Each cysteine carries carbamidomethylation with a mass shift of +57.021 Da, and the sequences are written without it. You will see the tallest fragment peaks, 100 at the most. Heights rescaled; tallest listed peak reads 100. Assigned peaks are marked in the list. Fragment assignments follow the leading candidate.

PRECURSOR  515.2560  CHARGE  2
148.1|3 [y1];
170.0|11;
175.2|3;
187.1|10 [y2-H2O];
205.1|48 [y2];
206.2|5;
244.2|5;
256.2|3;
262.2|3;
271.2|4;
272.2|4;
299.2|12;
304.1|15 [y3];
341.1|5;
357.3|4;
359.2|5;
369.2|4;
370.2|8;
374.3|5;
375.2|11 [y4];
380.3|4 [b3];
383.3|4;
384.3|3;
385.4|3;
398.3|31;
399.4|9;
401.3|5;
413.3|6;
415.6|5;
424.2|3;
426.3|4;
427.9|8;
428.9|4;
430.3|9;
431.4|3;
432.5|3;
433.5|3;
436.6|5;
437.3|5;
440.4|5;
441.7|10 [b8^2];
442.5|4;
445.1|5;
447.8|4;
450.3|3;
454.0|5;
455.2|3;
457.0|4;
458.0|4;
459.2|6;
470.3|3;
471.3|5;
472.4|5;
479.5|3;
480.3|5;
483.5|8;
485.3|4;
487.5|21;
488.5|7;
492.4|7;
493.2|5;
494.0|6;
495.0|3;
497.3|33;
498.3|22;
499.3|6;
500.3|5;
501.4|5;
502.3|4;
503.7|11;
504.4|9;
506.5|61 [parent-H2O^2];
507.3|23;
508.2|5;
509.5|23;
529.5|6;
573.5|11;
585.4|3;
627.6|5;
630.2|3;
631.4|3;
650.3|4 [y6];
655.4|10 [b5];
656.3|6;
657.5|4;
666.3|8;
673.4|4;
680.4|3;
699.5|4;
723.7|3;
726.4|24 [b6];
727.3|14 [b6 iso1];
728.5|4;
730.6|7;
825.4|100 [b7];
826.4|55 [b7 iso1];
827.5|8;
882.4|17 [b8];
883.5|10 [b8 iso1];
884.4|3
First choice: LEHQFAVGE [very high]
Molecular formula: C46H68N12O15; Calculated mass: 1028.4927 Da; Precursor neutral mass: 1028.497 Da; Order taken from the database: L1-H3, Q4-F5

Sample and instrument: Sample conditions: run type: standard; material: synthetic tryptic peptide pool. These are CID spectra acquired on Orbitrap Fusion ETD. Fragment masses are of low resolution, good to about 0.5 m/z. The peptides are synthetic standards.